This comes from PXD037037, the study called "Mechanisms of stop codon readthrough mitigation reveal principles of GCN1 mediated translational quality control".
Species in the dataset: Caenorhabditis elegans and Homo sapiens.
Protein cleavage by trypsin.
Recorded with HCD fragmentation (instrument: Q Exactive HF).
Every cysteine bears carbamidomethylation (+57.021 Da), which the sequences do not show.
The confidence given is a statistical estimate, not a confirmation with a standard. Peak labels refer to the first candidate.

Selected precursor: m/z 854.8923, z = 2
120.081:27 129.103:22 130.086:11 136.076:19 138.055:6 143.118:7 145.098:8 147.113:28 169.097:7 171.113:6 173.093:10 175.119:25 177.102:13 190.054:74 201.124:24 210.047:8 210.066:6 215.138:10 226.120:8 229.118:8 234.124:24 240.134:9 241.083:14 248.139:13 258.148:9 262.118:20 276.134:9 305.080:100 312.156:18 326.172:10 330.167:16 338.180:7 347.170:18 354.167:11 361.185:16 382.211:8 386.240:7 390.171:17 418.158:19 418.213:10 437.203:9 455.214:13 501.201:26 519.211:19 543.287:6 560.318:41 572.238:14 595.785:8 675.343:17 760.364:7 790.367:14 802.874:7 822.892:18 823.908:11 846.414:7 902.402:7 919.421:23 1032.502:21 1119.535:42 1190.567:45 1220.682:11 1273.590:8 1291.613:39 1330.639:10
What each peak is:
  147.113 y1
  560.318 y4
  675.343 y5
  1032.502 y8
  1119.535 y9
  1190.567 y10
  595.785 y10^2+
  1291.613 y11
  760.364 y13^2+
  190.054 b1
  305.080 b2
  418.158 b3
  519.211 b4
  790.367 b7
  919.421 b8
  129.103 y1-H2O
  130.086 y1-NH3
  258.148 y2-H2O
  543.287 y4-NH3
  1273.590 y11-H2O
  241.083 b2-CH4SO
  354.167 b3-CH4SO
  455.214 b4-CH4SO
  501.201 b4-H2O
  572.238 b5-H2O
  390.171 a3
  822.892 precursor-CH4SO^2+
  145.098 int. TA-CO
  173.093 int. TA
  201.124 int. SL
  215.138 int. LT
  229.118 int. DL
  312.156 int. DLT-H2O
  330.167 int. DLT
Candidate: [Acetyl]-M[Oxidation]DLTASLEDDQREK
Conf.: secure, 99%
Close rivals: -
Modified residues: acetylation on the N-terminus and oxidation on M1; Molecular formula: C68H113N19O30S; Precursor mass error: +4.6 ppm; Intensity explained: 69%; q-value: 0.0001; Organism: Caenorhabditis elegans; Measured neutral mass: 1707.770 Da; Residues the ladder does not order: Q11-E13